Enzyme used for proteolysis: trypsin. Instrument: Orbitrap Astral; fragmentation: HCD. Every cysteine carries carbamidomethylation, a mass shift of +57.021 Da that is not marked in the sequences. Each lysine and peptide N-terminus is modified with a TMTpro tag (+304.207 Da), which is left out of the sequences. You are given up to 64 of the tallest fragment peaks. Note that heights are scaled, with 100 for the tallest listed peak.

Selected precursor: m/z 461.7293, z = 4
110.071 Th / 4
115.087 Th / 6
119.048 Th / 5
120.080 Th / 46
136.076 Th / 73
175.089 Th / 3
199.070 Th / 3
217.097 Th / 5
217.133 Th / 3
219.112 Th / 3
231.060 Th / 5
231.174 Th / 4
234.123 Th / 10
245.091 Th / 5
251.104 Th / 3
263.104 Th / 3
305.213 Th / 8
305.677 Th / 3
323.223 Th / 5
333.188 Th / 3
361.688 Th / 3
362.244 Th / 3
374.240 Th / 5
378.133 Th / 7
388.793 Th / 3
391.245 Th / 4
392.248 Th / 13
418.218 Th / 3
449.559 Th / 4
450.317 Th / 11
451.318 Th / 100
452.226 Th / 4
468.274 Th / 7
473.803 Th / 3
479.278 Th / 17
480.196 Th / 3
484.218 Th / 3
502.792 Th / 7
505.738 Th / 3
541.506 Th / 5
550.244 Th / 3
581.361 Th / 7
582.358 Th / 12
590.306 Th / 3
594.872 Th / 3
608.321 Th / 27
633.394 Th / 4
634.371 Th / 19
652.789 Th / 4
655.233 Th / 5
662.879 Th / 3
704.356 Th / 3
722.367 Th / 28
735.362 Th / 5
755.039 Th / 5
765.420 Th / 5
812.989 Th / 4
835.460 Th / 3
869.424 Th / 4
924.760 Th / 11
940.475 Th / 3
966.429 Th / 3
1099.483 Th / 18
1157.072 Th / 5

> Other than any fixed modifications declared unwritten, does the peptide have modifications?
No, none.

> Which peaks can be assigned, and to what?
ion	m/z
y1 +K	451.318
y2 +M	582.358
b1 +S	392.248
b2 +S	479.278
b3 +E	608.321
b4 +N	722.367
b5 +F	869.424
b7 +DD	1099.483
b3-H2O	590.306
b4-H2O	704.356
int DD	231.060
int FD	263.104
imm(F)	120.080
imm(Y)	136.076
tag ion	305.213

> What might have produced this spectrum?
SSENFDDYMK
ID confidence: confident

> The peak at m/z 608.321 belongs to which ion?
m/z 608.321 is labelled b3, which refers to the first 3 residues (SSE), charge 1+.

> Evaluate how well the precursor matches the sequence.
m/z (calc) = 461.7312; error = -4.0 ppm.

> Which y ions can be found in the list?
y1 and y2.